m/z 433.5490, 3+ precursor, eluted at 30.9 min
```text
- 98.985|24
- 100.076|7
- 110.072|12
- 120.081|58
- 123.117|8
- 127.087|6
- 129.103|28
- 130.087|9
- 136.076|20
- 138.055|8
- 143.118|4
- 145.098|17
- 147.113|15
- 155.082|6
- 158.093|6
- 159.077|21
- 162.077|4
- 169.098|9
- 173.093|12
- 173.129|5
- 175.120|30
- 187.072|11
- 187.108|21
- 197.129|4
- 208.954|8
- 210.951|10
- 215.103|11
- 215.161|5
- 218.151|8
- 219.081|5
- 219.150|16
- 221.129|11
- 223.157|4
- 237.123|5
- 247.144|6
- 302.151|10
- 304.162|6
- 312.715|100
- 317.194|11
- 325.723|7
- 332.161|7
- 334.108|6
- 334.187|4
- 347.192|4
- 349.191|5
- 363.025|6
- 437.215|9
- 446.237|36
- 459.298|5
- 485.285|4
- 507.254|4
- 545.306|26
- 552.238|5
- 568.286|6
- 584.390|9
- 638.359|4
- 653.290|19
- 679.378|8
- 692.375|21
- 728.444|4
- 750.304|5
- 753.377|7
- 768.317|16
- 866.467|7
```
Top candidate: VDAM[Oxidation]LDYKEAK
Estimated confidence: fairly confident
Other contenders: n/a
PTMs: oxidation on M4
Elemental formula: C56H91N13O20S
Stretches of unproven order: V1-D2, Y7-K8
Peak identities: [(129.103, "y1-18"), (187.108, "a2"), (136.076, "immonium Y"), (147.113, "y1"), (215.103, "b2"), (130.087, "y1-17"), (218.151, "y2"), (866.467, "y7"), (753.377, "y6"), (347.192, "y3"), (638.359, "y5"), (507.254, "y8^2")]

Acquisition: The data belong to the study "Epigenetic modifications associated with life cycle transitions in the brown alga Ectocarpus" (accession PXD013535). Sampled organism(s): Ectocarpus siliculosus. The sample: strain: Ec32; material: histones from isolated nuclei; extract: acid-extracted histones, SDS-PAGE gel band, protease digest. Proteins were subjected to digestion with trypsin. Mass spectrometer Q Exactive HF-X, fragmentation HCD.